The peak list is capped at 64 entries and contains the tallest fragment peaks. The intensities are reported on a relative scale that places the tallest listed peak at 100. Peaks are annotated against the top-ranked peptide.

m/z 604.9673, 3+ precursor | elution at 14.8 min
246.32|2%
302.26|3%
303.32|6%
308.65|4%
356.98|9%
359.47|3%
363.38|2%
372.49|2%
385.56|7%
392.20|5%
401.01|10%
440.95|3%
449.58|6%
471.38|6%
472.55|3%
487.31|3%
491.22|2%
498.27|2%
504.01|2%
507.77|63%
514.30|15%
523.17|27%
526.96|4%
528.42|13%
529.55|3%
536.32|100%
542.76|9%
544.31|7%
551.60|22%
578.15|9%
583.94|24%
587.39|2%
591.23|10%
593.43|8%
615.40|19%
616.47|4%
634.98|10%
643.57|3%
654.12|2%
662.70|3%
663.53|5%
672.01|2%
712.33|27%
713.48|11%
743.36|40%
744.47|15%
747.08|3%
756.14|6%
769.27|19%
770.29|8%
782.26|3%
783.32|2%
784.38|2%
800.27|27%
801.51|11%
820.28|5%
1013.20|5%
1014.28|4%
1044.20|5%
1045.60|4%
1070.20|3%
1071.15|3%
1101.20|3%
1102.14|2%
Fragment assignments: 303.32 [y3 +GAR] | 471.38 [y5 +PA] | 528.42 [y6 +G] | 712.33 [y8 +PS] | 356.98 [y8^2+] | 769.27 [y9 +G] | 487.31 [b3 +(+229.16)-GEA] | 544.31 [b4 +G] | 743.36 [b6 +AQ] | 800.27 [b7 +G] | 523.17 [b9^2+ +PM(+15.99)] | 551.60 [b10^2+ +G] | 784.38 [b16^2+] | 615.40 [y7 or b5] | 529.55 [y6 13C] | 713.48 [y8 13C] | 744.47 [b6 13C] | 770.29 [y9 13C]
Sequence: (+229.16)-GEAGAQGPM(+15.99)GPSGPAGAR, 99%
Modifications: a TMT 6/10/11-plex tag on the N-terminus and oxidation on M9; Formula: C71[13C]4H122N23[15N]O26S; Theoretical neutral mass: 1811.8787 Da; Matched intensity: 41%; Protein match: Collagen alpha-1(II) chain (COL2A1, P02458); Residues: 1089-1106; Measured neutral mass: 1811.880 Da; Residues the ladder does not order: G1-A3, A5-Q6, P8-M9, P11-S12, P14-A15, A17-R18

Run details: Sample source (organism): Homo sapiens. Sample details: run type: fraction series; material: hiPSC-derived pancreatic endocrine cells and adult pancreatic islets (mixed in TMT pool); extract: basic pH reversed-phase peptide fraction. Cleavage enzyme: trypsin. Precursors were fragmented using CID; instrument: Orbitrap Fusion. Fragment tolerance: 0.5 m/z.